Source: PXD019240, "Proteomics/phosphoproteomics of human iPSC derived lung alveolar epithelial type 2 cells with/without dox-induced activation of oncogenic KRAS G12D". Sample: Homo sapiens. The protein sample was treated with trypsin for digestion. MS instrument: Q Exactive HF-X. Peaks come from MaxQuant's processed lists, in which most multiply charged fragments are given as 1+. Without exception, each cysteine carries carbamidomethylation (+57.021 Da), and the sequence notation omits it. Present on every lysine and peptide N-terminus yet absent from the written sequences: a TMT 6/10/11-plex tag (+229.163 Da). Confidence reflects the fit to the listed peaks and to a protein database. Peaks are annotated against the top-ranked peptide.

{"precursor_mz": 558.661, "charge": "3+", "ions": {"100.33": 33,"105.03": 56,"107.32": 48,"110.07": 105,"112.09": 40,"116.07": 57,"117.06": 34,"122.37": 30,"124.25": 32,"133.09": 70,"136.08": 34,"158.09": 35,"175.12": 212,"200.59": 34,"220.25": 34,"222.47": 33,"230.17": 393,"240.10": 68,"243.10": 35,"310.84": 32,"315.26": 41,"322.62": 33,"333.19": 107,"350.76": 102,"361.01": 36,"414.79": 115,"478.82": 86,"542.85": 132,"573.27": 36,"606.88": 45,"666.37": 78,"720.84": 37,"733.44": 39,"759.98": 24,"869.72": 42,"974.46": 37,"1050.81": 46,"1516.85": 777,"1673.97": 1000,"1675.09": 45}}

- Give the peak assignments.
  y1	175.12
y3	333.19
y8	974.46
y9++	666.37
b2++	350.76
b3++	414.79
b4++	478.82
b5++	542.85
b6++	606.88
y1-NH3	158.09
y5-NH3	573.27
a1	315.26
p	1673.97
Imm-R-NH3	112.09
cleaved tag	230.17

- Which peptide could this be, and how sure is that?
    LKQQQQESAR 0.99